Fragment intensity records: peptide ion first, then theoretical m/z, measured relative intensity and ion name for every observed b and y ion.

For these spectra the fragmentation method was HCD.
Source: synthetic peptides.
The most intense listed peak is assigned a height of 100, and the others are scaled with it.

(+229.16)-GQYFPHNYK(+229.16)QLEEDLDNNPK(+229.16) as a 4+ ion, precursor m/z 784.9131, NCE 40
237.168;14 [y2²⁺]
287.192;4 [b1]
376.276;39 [y1]
415.250;26 [b2]
473.328;100 [y2]
480.250;12 [b6²⁺]
531.957;8 [b9³⁺]
537.272;13 [b7²⁺]
574.644;14 [b10³⁺]
578.314;61 [b3]
587.371;8 [y3]
612.338;5 [b11³⁺]
618.804;4 [b8²⁺]
655.353;7 [b12³⁺]
701.414;10 [y4]
725.382;69 [b4]
736.709;14 [b14³⁺]
774.404;2 [b15³⁺]
797.433;6 [b9²⁺]
812.746;4 [b16³⁺]
816.441;8 [y5]
822.435;2 [b5]
850.760;1 [b17³⁺]
861.462;7 [b10²⁺]
918.004;2 [b11²⁺]
929.525;3 [y6]
959.494;6 [b6]
982.525;4 [b12²⁺]
1044.552;2 [y7]
1047.047;2 [b13²⁺]
1073.537;3 [b7]
1104.560;6 [b14²⁺]
1173.595;1 [y8]
1218.615;2 [b16²⁺]
1236.600;2 [b8]
1275.637;1 [b17²⁺]
1302.637;1 [y9]

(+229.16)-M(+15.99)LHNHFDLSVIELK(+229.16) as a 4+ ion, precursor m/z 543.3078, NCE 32
245.184;5 [y2²⁺]
366.247;3 [y4²⁺]
376.276;100 [y1]
380.853;3 [b7³⁺]
439.729;10 [b5²⁺]
447.559;3 [b9³⁺]
489.360;86 [y2]
513.263;14 [b6²⁺]
570.777;40 [b7²⁺]
618.402;79 [y3]
627.319;40 [b8²⁺]
670.835;41 [b9²⁺]
720.369;21 [b10²⁺]
731.486;14 [y4]
741.392;3 [b4]
776.911;10 [b11²⁺]
841.432;10 [b12²⁺]
878.450;2 [b5]

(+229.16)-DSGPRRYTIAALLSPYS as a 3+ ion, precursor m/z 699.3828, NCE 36
106.050;7 [y1]
269.113;45 [y2]
345.197;40 [b1]
366.166;100 [y3]
371.706;1 [b5²⁺]
432.229;2 [b2]
449.756;4 [b6²⁺]
453.198;21 [y4]
489.251;2 [b3]
531.288;1 [b7²⁺]
581.812;2 [b8²⁺]
638.354;3 [b9²⁺]
673.873;14 [b10²⁺]
709.391;60 [b11²⁺]
742.405;3 [b5]
765.933;89 [b12²⁺]
822.475;51 [b13²⁺]
865.991;59 [b14²⁺]
876.476;8 [y16²⁺]
996.049;1 [b16²⁺]